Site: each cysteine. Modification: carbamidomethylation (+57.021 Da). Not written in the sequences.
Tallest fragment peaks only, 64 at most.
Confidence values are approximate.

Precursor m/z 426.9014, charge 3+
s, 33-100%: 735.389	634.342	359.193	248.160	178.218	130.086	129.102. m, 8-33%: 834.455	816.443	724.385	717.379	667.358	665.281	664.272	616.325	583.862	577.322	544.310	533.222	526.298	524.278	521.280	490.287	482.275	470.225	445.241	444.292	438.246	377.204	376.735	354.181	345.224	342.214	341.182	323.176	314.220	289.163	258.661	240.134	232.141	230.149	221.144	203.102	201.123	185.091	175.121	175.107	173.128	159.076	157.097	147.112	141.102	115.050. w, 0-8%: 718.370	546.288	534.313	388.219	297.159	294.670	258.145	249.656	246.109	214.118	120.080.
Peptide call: TTK(+114.04)VTGSLETK 0.99
Mods: a diglycine remnant of ubiquitin on K3
Molecular formula: C53H95N15O21
Monoisotopic mass: 1277.6827 Da
Mass error: -0.3 ppm
Explained intensity: 68%
Bond coverage: 9 of 10
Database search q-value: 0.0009
Protein: Non-selective voltage-gated ion channel VDAC1 (VDAC1, P21796)
Observed mass: 1277.682 Da
Order not shown by the fragments: none
Fragment annotation:
129.102: y1-H2O
130.086: y1-NH3
147.112: y1
159.076: TG internal
173.128: VT-CO internal
175.107: a2
185.091: b2-H2O
201.123: VT internal
203.102: b2
214.118: b3-H2O^2+
230.149: y2-H2O
240.134: VTG-H2O internal
246.109: TGS internal
248.160: y2
258.145: VTG internal
289.163: y5^2+
314.220: K(+114.04)V-CO internal
342.214: K(+114.04)V internal
359.193: y3-H2O
377.204: y3
445.241: b3
490.287: y4
526.298: b4-H2O
544.310: b4
577.322: y5
616.325: y6-H2O
634.342: y6
717.379: y7-H2O
718.370: y7-NH3
735.389: y7
816.443: y8-H2O
834.455: y8

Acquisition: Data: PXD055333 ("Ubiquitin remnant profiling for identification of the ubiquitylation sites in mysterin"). The sample was taken from Homo sapiens. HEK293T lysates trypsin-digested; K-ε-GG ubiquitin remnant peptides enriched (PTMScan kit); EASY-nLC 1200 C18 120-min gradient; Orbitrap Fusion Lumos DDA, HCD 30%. Experimental condition: strain: HEK293T; material: cells; genotype: mysterin RING finger mutant (H4014N) overexpression; extract: K-ε-GG ubiquitin remnant peptide enrichment. The enzyme used for digestion was trypsin. Mass spectrometer: Orbitrap Fusion Lumos. Fragmentation method: HCD.